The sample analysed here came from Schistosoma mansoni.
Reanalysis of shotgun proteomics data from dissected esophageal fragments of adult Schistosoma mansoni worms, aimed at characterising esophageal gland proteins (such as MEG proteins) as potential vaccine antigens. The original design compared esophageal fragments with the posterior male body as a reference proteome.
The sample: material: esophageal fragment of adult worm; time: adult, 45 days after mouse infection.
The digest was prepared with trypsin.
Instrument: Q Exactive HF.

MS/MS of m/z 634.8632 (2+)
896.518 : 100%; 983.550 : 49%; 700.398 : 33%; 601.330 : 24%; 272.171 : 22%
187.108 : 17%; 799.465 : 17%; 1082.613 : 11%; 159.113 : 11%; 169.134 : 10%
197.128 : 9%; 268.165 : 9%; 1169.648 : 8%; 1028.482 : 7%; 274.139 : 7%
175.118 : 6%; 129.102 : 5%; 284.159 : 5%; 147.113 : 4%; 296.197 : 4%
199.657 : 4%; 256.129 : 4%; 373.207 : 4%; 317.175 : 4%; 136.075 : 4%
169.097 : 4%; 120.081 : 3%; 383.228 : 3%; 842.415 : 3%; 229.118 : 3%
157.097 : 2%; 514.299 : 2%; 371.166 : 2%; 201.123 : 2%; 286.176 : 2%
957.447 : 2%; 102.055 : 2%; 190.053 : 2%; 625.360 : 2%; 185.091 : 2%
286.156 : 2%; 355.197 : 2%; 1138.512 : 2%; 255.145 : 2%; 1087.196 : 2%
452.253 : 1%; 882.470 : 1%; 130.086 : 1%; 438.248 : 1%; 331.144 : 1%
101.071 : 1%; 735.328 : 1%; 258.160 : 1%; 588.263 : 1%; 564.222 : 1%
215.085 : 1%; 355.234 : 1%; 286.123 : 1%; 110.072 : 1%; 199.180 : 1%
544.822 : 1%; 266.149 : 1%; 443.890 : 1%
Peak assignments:
175.12  y1
272.17  y2
514.30  y4
601.33  y5
700.40  y6
799.47  y7
896.52  y8
983.55  y9
1082.61  y10
1169.65  y11
187.11  b2
286.18  b3
373.21  b4
255.15  y2-NH3
169.10  b2-H2O
268.17  b3-H2O
355.20  b4-H2O
452.25  b5-H2O
159.11  a2
157.10  SP-CO internal
169.13  PV-CO internal
185.09  SP internal
197.13  PV internal
201.12  SI internal
256.13  SVS-H2O internal
266.15  VSP-H2O internal
274.14  SVS internal
284.16  VSP internal
296.20  PVV internal
383.23  VSPV internal
102.06  imm. E
Ranked matches: {"VSVSPVVSIEPR": 0.99}
Elemental formula: C56H97N15O18
Precursor error: -1.4 ppm
Matched intensity: 84%
Cleavages seen: 10 of 11
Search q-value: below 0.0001
Stretches of unproven order: I9-E10